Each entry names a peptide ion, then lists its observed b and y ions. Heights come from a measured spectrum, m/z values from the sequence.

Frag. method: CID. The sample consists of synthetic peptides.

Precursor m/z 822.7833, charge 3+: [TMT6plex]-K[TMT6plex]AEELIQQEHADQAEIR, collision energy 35
288.203 30 y2
394.258 15 b3 2+
458.779 45 b4 2+
470.236 20 y8 2+
488.283 10 y4
515.321 75 b5 2+
534.757 10 y9 2+
571.863 40 b6 2+
587.428 15 b1
598.786 20 y10 2+
616.341 50 y5
635.892 75 b7 2+
658.465 10 b2
662.816 10 y11 2+
699.922 75 b8 2+
719.358 15 y12 2+
731.368 25 y6
764.443 40 b9 2+
775.900 25 y13 2+
787.508 25 b3
802.405 100 y7
832.972 20 b10 2+
868.491 40 b11 2+
916.550 15 b4
926.004 90 b12 2+
939.464 50 y8
940.461 20 y16 2+
990.034 25 b13 2+
1025.552 45 b14 2+
1029.635 20 b5
1068.507 25 y9
1090.073 60 b15 2+
1142.719 20 b6
1146.615 35 b16 2+
1196.565 10 y10
1270.777 15 b7
1324.624 15 y11
1398.836 5 b8
1437.708 5 y12

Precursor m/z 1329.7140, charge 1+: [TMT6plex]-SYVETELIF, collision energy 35
480.266 3 b2
579.334 5 b3
622.345 5 y5
708.377 11 b4
809.424 8 b5
938.467 50 b6
1013.519 1 y8
1051.551 93 b7
1164.635 100 b8

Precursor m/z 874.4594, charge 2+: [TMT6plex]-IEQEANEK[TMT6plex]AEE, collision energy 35
343.254 10 b1
472.297 17 b2
600.355 10 b3
700.893 27 b8 2+
703.336 1 y10 2+
705.398 19 y4
729.398 21 b4
736.411 33 b9 2+
800.933 100 b10 2+
834.441 7 y5
914.478 5 b6
948.484 8 y6
1019.521 19 y7
1043.521 16 b7
1148.563 9 y8
1276.622 11 y9
1405.664 15 y10

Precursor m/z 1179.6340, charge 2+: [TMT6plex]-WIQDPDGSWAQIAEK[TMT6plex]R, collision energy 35
416.250 9 b1
529.334 10 b2
532.377 10 y2
657.392 9 b3
661.419 1 y3
687.888 11 y10 2+
732.457 3 y4
772.419 100 b4
793.928 32 y12 2+
845.541 3 y5
972.013 3 y15 2+
973.599 2 y6
984.499 44 b6
1041.520 1 b7
1044.636 4 y7
1092.578 3 b15 2+
1128.552 2 b8
1230.716 3 y8
1314.632 2 b9
1374.769 63 y10
1385.669 3 b10
1513.727 2 b11
1586.849 89 y12
1626.811 2 b12
1697.849 1 b13
1701.876 3 y13
1826.891 4 b14
1829.934 1 y14
1943.018 3 y15

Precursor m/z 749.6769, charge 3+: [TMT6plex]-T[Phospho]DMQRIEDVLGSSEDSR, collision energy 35
262.151 45 y2
297.130 1 y5 2+
340.646 1 y6 2+
377.178 12 y3
411.184 5 b1
425.699 1 y8 2+
471.209 15 b5 2+
475.233 4 y9 2+
506.221 6 y4
526.211 29 b2
527.751 45 b6 2+
532.746 4 y10 2+
592.273 22 b7 2+
593.253 16 y5
597.268 6 y11 2+
649.786 46 b8 2+
653.810 8 y12 2+
657.252 25 b3
680.285 16 y6
699.320 50 b9 2+
731.860 100 y13 2+
737.306 40 y7
755.862 9 b10 2+
784.373 12 b11 2+
785.310 12 b4
795.890 11 y14 2+
827.889 4 b12 2+
850.390 18 y8
861.410 78 y15 2+
871.405 6 b13 2+
918.923 10 y16 2+
935.926 27 b14 2+
941.411 5 b5
949.458 42 y9
993.440 98 b15 2+
1036.956 10 b16 2+
1054.495 3 b6
1064.485 9 y10
1183.538 3 b7
1193.528 3 y11
1306.612 3 y12

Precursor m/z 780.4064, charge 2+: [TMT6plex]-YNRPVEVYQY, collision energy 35
310.140 3 y2
393.234 5 b1
430.253 4 b5 2+
473.203 3 y3
494.774 41 b6 2+
507.276 5 b2
544.309 14 b7 2+
625.840 56 b8 2+
663.378 12 b3
689.869 100 b9 2+
701.314 2 y5
859.499 6 b5
897.435 4 y7
988.541 23 b6
1053.536 4 y8
1087.610 23 b7
1167.579 8 y9
1250.673 29 b8
1378.732 2 b9

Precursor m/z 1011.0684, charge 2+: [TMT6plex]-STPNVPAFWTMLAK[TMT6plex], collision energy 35
317.202 6 b1
376.276 37 y1
418.250 14 b2
447.313 14 y2
560.397 10 y3
563.320 1 y7 2+
598.839 3 y8 2+
629.346 31 b4
691.437 13 y4
696.899 2 y10 2+
728.414 51 b5
753.921 4 y11 2+
792.485 17 y5
802.447 7 y12 2+
825.467 6 b6
852.971 10 y13 2+
896.504 11 b7
978.564 39 y6
1043.572 10 b8
1125.633 6 y7
1196.670 3 y8
1229.652 7 b9
1293.723 100 y9
1330.699 4 b10
1392.791 10 y10
1461.740 4 b11
1506.834 2 y11
1574.824 7 b12
1603.887 26 y12
1645.861 9 b13
1704.934 3 y13

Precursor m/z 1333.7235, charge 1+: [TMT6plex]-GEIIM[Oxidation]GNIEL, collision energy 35
416.234 12 b2
529.318 22 b3
642.402 40 b4
789.438 21 b5
805.412 2 y7
846.459 6 b6
960.502 41 b7
1073.586 72 b8
1202.629 100 b9

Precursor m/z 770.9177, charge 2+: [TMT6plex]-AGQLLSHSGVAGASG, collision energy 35
301.207 1 b1
358.229 2 b2
362.167 2 y5
415.194 2 y10 2+
468.777 7 b7 2+
471.736 1 y11 2+
486.287 4 b3
512.293 18 b8 2+
518.257 2 y7
528.278 1 y12 2+
540.804 32 b9 2+
590.338 76 b10 2+
592.307 2 y13 2+
599.371 19 b4
605.289 6 y8
620.818 28 y14 2+
625.856 46 b11 2+
654.367 83 b12 2+
689.886 100 b13 2+
712.456 22 b5
733.402 46 b14 2+
742.348 10 y9
799.488 14 b6
829.380 6 y10
936.546 17 b7
942.464 2 y11
1023.578 10 b8
1055.548 2 y12
1080.600 4 b9
1179.668 6 b10
1240.628 2 y14
1250.705 1 b11

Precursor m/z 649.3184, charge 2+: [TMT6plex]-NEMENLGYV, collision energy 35
281.150 8 y2
338.171 8 y3
451.255 5 y4
473.256 3 b2
565.298 5 y5
604.296 16 b3
694.341 5 y6
733.339 8 b4
847.382 14 b5
960.466 30 b6
1017.487 100 b7
1180.551 3 b8

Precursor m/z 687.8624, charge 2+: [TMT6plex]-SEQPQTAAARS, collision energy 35
317.202 5 b1
352.688 2 y7 2+
404.225 2 y4
446.245 17 b2
465.244 2 y9 2+
475.262 4 y5
574.303 55 b3
576.310 12 y6
635.341 87 b10 2+
671.356 100 b4
704.369 2 y7
799.415 8 b5
801.421 35 y8
900.462 7 b6
929.480 19 y9
971.500 10 b7
1042.537 8 b8
1058.522 5 y10
1113.574 3 b9

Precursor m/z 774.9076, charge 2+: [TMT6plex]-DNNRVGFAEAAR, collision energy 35
317.193 9 y3
345.197 4 b1
459.240 1 b2
517.273 2 y5
545.791 1 y10 2+
573.283 2 b3
602.813 100 y11 2+
616.815 4 b9 2+
652.333 8 b10 2+
664.341 2 y6
687.852 11 b11 2+
721.363 7 y7
729.384 3 b4
820.431 8 y8
828.453 1 b5
1103.579 1 b8
1204.618 4 y11
1232.622 11 b9
1303.659 1 b10
1374.696 8 b11